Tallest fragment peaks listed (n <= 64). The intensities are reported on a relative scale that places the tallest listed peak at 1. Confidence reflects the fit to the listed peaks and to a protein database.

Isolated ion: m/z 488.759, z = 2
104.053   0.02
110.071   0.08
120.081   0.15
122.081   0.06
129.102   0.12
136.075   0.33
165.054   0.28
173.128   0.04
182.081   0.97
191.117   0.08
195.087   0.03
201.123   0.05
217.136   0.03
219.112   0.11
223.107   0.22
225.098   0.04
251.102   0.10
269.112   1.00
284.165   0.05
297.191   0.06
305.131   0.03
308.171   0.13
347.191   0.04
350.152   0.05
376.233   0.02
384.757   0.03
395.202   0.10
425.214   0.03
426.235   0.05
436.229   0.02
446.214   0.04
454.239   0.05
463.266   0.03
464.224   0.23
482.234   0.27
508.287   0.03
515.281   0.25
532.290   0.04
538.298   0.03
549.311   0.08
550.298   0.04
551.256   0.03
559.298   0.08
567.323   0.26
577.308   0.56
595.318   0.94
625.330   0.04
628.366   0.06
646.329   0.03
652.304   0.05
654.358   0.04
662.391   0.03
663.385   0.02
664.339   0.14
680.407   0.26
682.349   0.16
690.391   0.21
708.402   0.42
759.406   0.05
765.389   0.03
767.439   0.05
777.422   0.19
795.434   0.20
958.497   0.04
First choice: LGHSSLISY [confident]
Formula: C44H69N11O14 | Calculated mass: 975.5025 Da
Annotation:
| m/z | ion |
|---|---|
| 110.071 | imm. H |
| 136.075 | imm. Y |
| 173.128 | internal SL-CO |
| 182.081 | y1 |
| 195.087 | internal GH |
| 201.123 | internal SL |
| 225.098 | internal HS |
| 251.102 | y2-H2O |
| 269.112 | y2 |
| 308.171 | b3 |
| 395.202 | b4 |
| 425.214 | internal HSSL |
| 454.239 | a5 |
| 464.224 | b5-H2O |
| 482.234 | b5 |
| 567.323 | a6 |
| 577.308 | b6-H2O |
| 595.318 | b6 |
| 680.407 | a7 |
| 690.391 | b7-H2O |
| 708.402 | b7 |
| 767.439 | a8 |
| 777.422 | b8-H2O |
| 795.434 | b8 |
Likely co-fragmented peptide: FAMIPAKEA, 2+, precursor 489.26. Ions: b2 219.112, y3 347.191, b3 350.152, y5 515.281, y6 628.366, y7 759.406

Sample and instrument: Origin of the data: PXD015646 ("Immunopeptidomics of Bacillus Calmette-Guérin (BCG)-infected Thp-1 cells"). Conditions of this sample: organism: Homo sapiens infected with Mycobacterium bovis BCG; strain: THP-1; material: macrophage-like cells (PMA-differentiated); treatment: infection with BCG-GFP; extract: HLA class I-bound peptides (W6/32 immunoprecipitation); fraction: pooled odd HPLC fractions. No protease was used to prepare these peptides. Data were collected on Orbitrap Fusion Lumos.